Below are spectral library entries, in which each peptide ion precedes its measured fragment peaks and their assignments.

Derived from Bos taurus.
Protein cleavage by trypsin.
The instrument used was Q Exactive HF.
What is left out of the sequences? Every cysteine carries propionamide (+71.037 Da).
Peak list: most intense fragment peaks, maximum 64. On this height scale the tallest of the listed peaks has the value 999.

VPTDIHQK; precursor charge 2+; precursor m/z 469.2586
70.066 650 P immonium
72.081 436 V immonium
72.086 11
74.060 10 T immonium
84.045 16 Q-NH3 immonium
84.081 53 K-NH3 immonium
86.097 69 L/I immonium
98.060 15
101.071 26 Q immonium
101.108 13 K immonium
104.928 13
110.071 28 H immonium
116.071 18
120.080 19
126.055 14
129.102 57 y1-H2O
130.087 26 y1-NH3
136.076 15
147.113 61 y1
157.134 15
169.133 154 a2
171.113 80 internal PT-CO
197.128 87 b2
199.108 70 internal PT
239.150 15
240.136 12
257.160 42 y2-H2O
258.144 57 y2-NH3
266.125 25 internal HQ
275.171 70 y2
296.125 11 internal PTD-H2O
303.576 11
314.135 42 internal PTD
332.674 11
346.672 36
347.169 11
355.677 21
362.194 47 y6-H2O++
371.199 32 y6++
376.190 27
379.211 15 internal IHQ
402.206 11
410.719 97 y7-H2O++
411.213 70 y7-NH3++
412.231 78 y3
419.724 999 y7++
427.218 15 internal PTDI
460.255 12 p-H2O++
460.749 12 p-NH3++
467.224 23 internal TDIH
525.314 91 y4
536.284 26
564.276 59 internal PTDIH
595.280 21
623.317 11 y5-NH3
640.339 114 y5
692.334 25 internal PTDIHQ
710.344 17
723.380 27 y6-H2O
724.372 12
741.389 240 y6
751.371 40
838.440 90 y7
Match confidence: firm

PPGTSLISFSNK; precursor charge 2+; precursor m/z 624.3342
87.056 65 N immonium
98.060 88
120.081 343 F immonium
126.055 148
129.102 999 y1-H2O
130.086 221 y1-NH3
136.075 74
147.113 475 y1
155.081 160 internal PG
167.118 90 a2
175.119 58
183.149 61
195.113 105 b2
202.082 62 internal SN
209.091 73
215.139 108
226.118 263
228.134 49
235.107 108 internal SF
243.137 65
244.129 175 y2-NH3
256.129 114 internal PGT
261.156 348 y2
303.551 81
303.587 53
313.149 121
331.163 73 y3-NH3
335.171 54 b4-H2O
348.189 214 y3
353.181 129 b4
438.233 108
456.242 71 internal PGTSL
495.258 94 y4
525.302 86 a6
535.294 56 b6-H2O
553.299 154 b6
557.801 66
558.295 72
566.801 337 y11-H2O++
569.329 59 internal PGTSLI
575.808 651 y11++
582.286 437 y5
602.325 56
606.325 54
606.820 57
615.328 289 p-H2O++
616.323 70
666.381 296 b7
695.369 250 y6
735.404 136 b8-H2O
753.413 184 b8
808.459 85 y7
838.434 64
882.463 52 b9-H2O
895.488 156 y8
900.474 66 b9
940.088 70
969.492 83 b10-H2O
987.511 78 b10
996.529 104 y9
1053.566 288 y10
1101.556 72 b11
1102.541 165
1150.611 345 y11
Match confidence: firm

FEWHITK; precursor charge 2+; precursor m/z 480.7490
70.066 247
72.081 267
73.695 36
74.061 57 T immonium
82.938 33
84.045 77 E-H2O immonium
84.081 147 K-NH3 immonium
86.097 600 L/I immonium
87.056 38
96.416 35
101.071 47
102.055 95 E immonium
104.053 42
110.072 160 H immonium
119.447 34
119.912 32
120.081 999 F immonium
129.102 246 y1-H2O
130.086 120 y1-NH3
131.923 35
136.076 92
147.113 227 y1
157.134 46
159.092 131 W immonium
161.378 41
169.098 51
175.119 68
186.091 49
199.180 45
201.123 53
212.961 130
212.982 42
217.137 83
223.156 40 internal HI-CO
240.136 47
241.068 43
248.161 108 y2
249.123 444 a2
251.150 64 internal HI
263.127 53
277.118 223 b2
324.145 160 internal WH
335.649 35
361.244 85 y3
435.171 45
437.229 96 internal WHI
453.190 61 internal EWH
498.305 79 y4
503.909 38
546.829 37
600.254 51 b4
684.383 246 y5
813.417 79 y6
919.622 43
Match confidence: firm